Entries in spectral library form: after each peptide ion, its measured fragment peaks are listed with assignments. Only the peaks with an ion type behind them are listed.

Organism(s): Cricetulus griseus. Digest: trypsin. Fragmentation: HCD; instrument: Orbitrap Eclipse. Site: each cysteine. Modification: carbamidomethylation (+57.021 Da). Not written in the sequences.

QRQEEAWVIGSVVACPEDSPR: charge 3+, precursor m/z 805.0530
171.11	4	internal-IG
175.12	4	y1
213.16	5	internal-VI
272.17	8	y2
331.14	4	internal-VAC
350.66	6	y6²⁺
359.20	18	y3
371.67	4	b6²⁺
430.68	8	y7²⁺
455.72	7	b7-H2O²⁺
464.71	32	b7²⁺
474.23	6	y4
505.74	6	b8-NH3²⁺
514.25	43	b8²⁺
570.79	18	b9²⁺
599.31	19	b10²⁺
633.81	25	b11-H2O²⁺
642.82	7	b11²⁺
643.31	5	a5
671.31	8	b5
683.34	12	b12-H2O²⁺
700.33	64	y6
742.35	23	b6
799.37	4	parent-NH3³⁺
860.35	58	y7
928.43	43	b7
931.39	83	y8
999.50	9	a8
1010.47	4	b8-NH3
1027.49	60	b8
1030.46	100	y9
1129.52	9	y10
1140.58	18	b9
1197.59	8	b10
1216.57	11	y11
1266.62	13	b11-H2O
1273.57	30	y12
1284.62	7	b11
1383.69	8	b12
1386.66	13	y13
1485.73	4	y14
1553.79	4	b14
P(correct): 99%

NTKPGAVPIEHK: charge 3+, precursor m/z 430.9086
147.11	15	y1
226.12	13	internal-PGA
284.17	22	y2
303.17	18	y5-H2O²⁺
312.18	52	y5²⁺
413.22	11	y3
508.29	11	y4-H2O
526.29	13	y4
552.28	9	b6-NH3
569.30	45	b6
623.35	100	y5
P(correct): 99%

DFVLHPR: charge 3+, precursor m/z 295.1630
110.07	47	immonium H
120.08	82	immonium F
136.59	9	y2²⁺
175.12	25	y1
185.16	33	internal-VL-CO
205.12	77	y3²⁺
213.16	8	internal-VL
219.15	18	internal-FV-CO
223.16	14	internal-LH-CO
235.11	76	a2
247.14	5	internal-FV
251.15	32	internal-LH
255.15	5	y2-NH3
261.66	70	y4²⁺
272.17	100	y2
311.20	26	y5²⁺
350.22	7	internal-VLH
409.23	49	y3
522.31	39	y4
P(correct): 99%